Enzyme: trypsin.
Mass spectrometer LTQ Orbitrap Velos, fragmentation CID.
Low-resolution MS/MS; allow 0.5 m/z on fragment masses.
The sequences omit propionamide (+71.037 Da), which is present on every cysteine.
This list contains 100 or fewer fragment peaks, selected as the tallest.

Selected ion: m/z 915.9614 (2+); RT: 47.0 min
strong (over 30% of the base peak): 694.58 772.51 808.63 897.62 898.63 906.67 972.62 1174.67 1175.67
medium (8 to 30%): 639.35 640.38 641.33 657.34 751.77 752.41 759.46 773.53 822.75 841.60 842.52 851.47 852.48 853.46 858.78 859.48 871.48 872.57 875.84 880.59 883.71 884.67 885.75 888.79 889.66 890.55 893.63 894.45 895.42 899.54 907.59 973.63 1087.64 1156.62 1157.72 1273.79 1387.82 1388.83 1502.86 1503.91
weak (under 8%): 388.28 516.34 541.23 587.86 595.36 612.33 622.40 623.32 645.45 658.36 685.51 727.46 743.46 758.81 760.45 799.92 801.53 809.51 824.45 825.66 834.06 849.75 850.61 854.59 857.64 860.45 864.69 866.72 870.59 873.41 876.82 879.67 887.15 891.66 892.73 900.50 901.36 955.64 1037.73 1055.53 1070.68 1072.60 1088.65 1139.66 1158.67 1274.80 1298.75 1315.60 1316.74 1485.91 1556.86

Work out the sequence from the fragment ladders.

The precursor has m/z 915.9614 and charge 2+, which gives a neutral mass of 1829.908 Da.

From the C-terminus, the y series, with water plus one proton (19.018) as its origin:
y ion 388.28: +369.26 = an unread stretch
y ion 516.34: +128.06 = K/Q
y ion 645.45: +129.11 = E
y ion 759.46: +114.01 = N
y ion 972.62: +213.16 = tentatively G + R, or N + V, order unknown
y ion 1087.64: +115.02 = D
y ion 1174.67: +87.03 = S
y ion 1273.79: +99.12 = V
y ion 1387.82: +114.03 = N
y ion 1502.86: +115.04 = D
Last y -> MH+ (whole peptide): 328.06 = an unread stretch

b series, read from the N-terminus, starting from a proton (1.007):
b ion 657.34: +656.33 = an unread stretch
b ion 859.48: +202.14 = tentatively A + M, or D + S, or T + T, order unknown
b ion 1072.60: +213.12 = tentatively G + R, or N + V, order unknown
b ion 1315.60: +243.00 = tentatively D + K/Q, or E + N, or G + W, or R + S, order unknown
b ion 1556.86: +241.26 = tentatively K/Q + L/I, order unknown
From the final b ion to the whole peptide (MH+ minus water): 256.04 = perhaps K/Q + K/Q

Between the cleavages of b 1556.86 and y 388.28, by the precursor mass: 113.22 = L/I

Partial sequence: [328.06 Da]DNVSD[213.12 Da]NE(K/Q)L[256.04 Da]. I and L are not distinguished.

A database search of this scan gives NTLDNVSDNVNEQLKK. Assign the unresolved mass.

328.06 Da is NTL, whose residues add up to 328.175.
213.12 Da is NV, whose residues add up to 213.111.
256.04 Da is KK, whose residues add up to 256.190.
The peptide's calculated mass is 1829.912 Da.

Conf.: secure, 99%
Explained peaks: 388.28 [y3 +LKK]; 516.34 [y4 +Q]; 645.45 [y5 +E]; 759.46 [y6 +N]; 972.62 [y8 +NV]; 1087.64 [y9 +D]; 1174.67 [y10 +S]; 587.86 [y10++]; 1273.79 [y11 +V]; 1387.82 [y12 +N]; 694.58 [y12++]; 1502.86 [y13 +D]; 808.63 [y14++ +L]; 657.34 [b6]; 859.48 [b8 +SD]; 1072.60 [b10 +NV]; 1315.60 [b12 +NE]; 1556.86 [b14 +QL]; 841.60 [y7-NH3]; 1070.68 [y9-NH3]; 1157.72 [y10-NH3]; 1485.91 [y13-NH3]; 541.23 [b5-NH3]; 639.35 [b6-H2O]; 640.38 [b6-NH3]; 727.46 [b7-NH3]; 1055.53 [b10-NH3]; 906.67 [precursor-H2O++]; 641.33 [b6-NH3 iso1]; 658.36 [b6 iso1]; 760.45 [y6 iso1]; 860.45 [b8 iso1]; 973.63 [y8 iso1]; 1088.65 [y9 iso1]; 1175.67 [y10 iso1]; 1274.80 [y11 iso1]; 1316.74 [b12 iso1]; 1388.83 [y12 iso1]; 1503.91 [y13 iso1]